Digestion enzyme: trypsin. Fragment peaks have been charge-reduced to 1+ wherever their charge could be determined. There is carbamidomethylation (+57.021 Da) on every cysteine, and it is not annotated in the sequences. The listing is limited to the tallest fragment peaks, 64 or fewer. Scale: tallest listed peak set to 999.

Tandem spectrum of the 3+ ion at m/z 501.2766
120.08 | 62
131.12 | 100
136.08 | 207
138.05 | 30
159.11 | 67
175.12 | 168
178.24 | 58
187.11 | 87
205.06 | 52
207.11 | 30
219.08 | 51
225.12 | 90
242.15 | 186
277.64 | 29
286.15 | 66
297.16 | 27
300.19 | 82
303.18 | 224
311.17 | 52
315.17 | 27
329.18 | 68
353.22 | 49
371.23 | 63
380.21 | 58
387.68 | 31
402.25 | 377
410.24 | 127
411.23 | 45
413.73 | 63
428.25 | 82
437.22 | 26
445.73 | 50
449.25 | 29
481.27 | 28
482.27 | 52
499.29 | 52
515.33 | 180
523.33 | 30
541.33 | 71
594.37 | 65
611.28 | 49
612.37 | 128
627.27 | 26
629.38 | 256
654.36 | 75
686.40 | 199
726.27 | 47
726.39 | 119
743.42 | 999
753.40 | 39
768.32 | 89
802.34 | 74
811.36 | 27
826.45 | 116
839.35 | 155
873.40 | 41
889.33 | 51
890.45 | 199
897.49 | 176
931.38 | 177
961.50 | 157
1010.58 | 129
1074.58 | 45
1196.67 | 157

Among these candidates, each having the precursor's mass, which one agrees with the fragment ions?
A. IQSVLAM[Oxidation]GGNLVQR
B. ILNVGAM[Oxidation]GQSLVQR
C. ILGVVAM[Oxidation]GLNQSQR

A fits best. Matched b and y ions: 16 for A, 4 for B and 2 for C.

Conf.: 99%
Annotation: 159.11 = int. SV-CO; 175.12 = y1; 187.11 = int. SV; 205.06 = int. M[Oxidation]G; 219.08 = int. AM[Oxidation]; 225.12 = b2-NH3; 242.15 = b2; 286.15 = y2-NH3; 297.16 = int. QSV-H2O; 300.19 = int. SVL; 303.18 = y2; 311.17 = b3-H2O; 315.17 = int. QSV; 329.18 = b3; 371.23 = int. SVLA; 402.25 = y3; 410.24 = b4-H2O; 411.23 = b4-NH3; 413.73 = y8-CH4SO 2+; 428.25 = b4; 437.22 = y8-NH3 2+; 445.73 = y8 2+; 515.33 = y4; 523.33 = b5-H2O; 541.33 = b5; 594.37 = b6-H2O; 612.37 = b6; 629.38 = y5; 686.40 = y6; 726.39 = y7-NH3; 743.42 = y7; 826.45 = y8-CH4SO; 890.45 = y8; 897.49 = y9-CH4SO; 961.50 = y9; 1010.58 = y10-CH4SO; 1074.58 = y10; 1196.67 = y12-CH4SO